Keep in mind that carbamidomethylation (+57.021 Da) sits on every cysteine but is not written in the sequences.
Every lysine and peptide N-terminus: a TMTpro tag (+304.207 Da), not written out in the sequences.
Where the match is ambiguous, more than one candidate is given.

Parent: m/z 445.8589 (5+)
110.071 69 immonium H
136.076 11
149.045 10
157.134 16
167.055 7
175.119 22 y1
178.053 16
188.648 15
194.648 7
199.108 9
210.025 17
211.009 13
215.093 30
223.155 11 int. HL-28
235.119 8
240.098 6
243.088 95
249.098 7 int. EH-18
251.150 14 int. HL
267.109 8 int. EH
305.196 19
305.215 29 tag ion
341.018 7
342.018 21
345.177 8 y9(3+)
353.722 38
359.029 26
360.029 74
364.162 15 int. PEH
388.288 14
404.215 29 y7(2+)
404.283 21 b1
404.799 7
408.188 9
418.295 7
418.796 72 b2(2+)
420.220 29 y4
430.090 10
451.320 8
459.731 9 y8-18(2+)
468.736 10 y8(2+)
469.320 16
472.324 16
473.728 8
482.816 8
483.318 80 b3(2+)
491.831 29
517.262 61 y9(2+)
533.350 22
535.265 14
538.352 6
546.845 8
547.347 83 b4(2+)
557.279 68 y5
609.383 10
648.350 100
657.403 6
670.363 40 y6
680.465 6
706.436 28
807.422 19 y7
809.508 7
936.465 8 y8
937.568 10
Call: VKEQVPEHLHGSTR
P(correct): 99%
Other candidates: none found
Modifications: only the fixed ones | Formula: C85[13C]14H163N25[15N]4O28 | Theoretical neutral mass: 2224.2573 Da | Intensity explained: 47% | Bonds covered: 11 of 13 | From protein: Ectonucleoside triphosphate diphosphohydrolase 3 (Entpd3, Q8BFW6) | Position in protein: 120-133 | Measured neutral mass: 2224.258 Da | Order not fixed by the main ion series: G11-T13

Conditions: Organisms in this study: Acyrthosiphon pisum and Mus musculus. The sample: material: tissue membrane protein fraction (pooled TMT mix of six tissues); tmt channels: kidney, heart, brain, liver, brown adipose tissue, white adipose tissue (2 replicates each), tissue mixture; extract: SDC-ACE enriched de-palmitoylated peptides; method: TMTpro labelling, high pH RP fractionation, Orbitrap Exploris 480, HCD; fraction: high pH fraction 05. The protein sample was treated with trypsin for digestion. Peptides were fragmented with HCD.